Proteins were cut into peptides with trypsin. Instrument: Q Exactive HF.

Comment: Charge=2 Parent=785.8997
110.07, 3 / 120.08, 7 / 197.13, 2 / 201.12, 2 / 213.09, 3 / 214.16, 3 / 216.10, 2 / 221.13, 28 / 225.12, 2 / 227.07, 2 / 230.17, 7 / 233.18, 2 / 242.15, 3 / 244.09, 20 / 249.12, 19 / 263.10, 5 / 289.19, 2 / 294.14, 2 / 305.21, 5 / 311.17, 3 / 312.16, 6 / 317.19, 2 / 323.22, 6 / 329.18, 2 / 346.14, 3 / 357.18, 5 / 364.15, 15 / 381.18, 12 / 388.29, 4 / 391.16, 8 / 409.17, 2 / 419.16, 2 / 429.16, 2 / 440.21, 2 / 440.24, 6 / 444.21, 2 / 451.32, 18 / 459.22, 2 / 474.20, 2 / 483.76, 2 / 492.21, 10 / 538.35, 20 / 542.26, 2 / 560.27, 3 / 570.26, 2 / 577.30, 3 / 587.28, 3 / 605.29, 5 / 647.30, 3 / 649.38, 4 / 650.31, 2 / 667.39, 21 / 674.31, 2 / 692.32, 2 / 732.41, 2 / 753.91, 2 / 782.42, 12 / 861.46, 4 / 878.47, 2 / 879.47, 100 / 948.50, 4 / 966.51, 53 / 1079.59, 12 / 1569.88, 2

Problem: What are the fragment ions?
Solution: 451.32: y1; 538.35: y2; 667.39: y3; 782.42: y4; 879.47: y5; 440.24: y5^2; 966.51: y6; 483.76: y6^2; 1079.59: y7; 249.12: b2; 364.15: b3; 492.21: b4; 605.29: b5; 692.32: b6; 649.38: y3-H2O; 861.46: y5-H2O; 948.50: y6-H2O; 346.14: b3-H2O; 474.20: b4-H2O; 587.28: b5-H2O; 674.31: b6-H2O; 221.13: a2; 577.30: a5; 201.12: int LS; 213.09: int PD; 214.16: int QL-CO; 216.10: int DQ-CO; 242.15: int QL; 244.09: int DQ; 263.10: int FD; 311.17: int QLS-H2O; 329.18: int QLS; 357.18: int DQL; 391.16: int FDQ; 429.16: int SPDE; 444.21: int DQLS; 120.08: Imm-F; 305.21: tag ion

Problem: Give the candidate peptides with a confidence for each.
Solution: {"TFDQLSPDESK(tmtpro)": "99%"}